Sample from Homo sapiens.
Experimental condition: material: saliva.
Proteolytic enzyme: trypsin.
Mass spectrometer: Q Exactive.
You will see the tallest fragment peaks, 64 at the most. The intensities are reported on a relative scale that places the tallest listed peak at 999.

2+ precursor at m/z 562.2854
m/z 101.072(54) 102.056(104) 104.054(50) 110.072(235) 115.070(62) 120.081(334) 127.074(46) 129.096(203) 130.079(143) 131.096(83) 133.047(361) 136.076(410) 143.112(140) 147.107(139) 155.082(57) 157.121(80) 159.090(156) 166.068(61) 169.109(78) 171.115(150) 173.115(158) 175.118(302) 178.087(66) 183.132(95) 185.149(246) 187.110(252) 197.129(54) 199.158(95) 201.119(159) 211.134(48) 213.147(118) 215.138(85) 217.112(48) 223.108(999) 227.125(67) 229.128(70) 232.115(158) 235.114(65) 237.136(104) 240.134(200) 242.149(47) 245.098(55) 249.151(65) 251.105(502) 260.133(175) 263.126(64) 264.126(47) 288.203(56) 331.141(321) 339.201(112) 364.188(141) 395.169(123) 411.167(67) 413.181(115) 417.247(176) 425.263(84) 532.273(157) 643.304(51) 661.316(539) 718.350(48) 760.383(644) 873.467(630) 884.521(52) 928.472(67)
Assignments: y1 +R at 175.118 | y3 +LE at 417.247 | y4 +D at 532.273 | y5 +E at 661.316 | y6 +V at 760.383 | y7 +L at 873.467 | b2 +SY at 251.105 | b3 +L at 364.188 | y5-H2O at 643.304 | a2 at 223.108 | imm. E at 102.056 | imm. Y at 136.076
Likeliest peptide: SYLVEDLER
P(correct): 99%
PTMs: none; Formula: C49H78N12O18; Monoisotopic mass: 1122.5557 Da; Backbone bonds with an ion: 6 of 8; Source protein: Apoptosis-associated speck-like protein containing a CARD (PYCARD, Q9ULZ3); Protein positions: 186-194; Observed mass: 1122.556 Da; Termini: one end was not made by the enzyme; Order not shown by the fragments: S1-Y2, L7-E8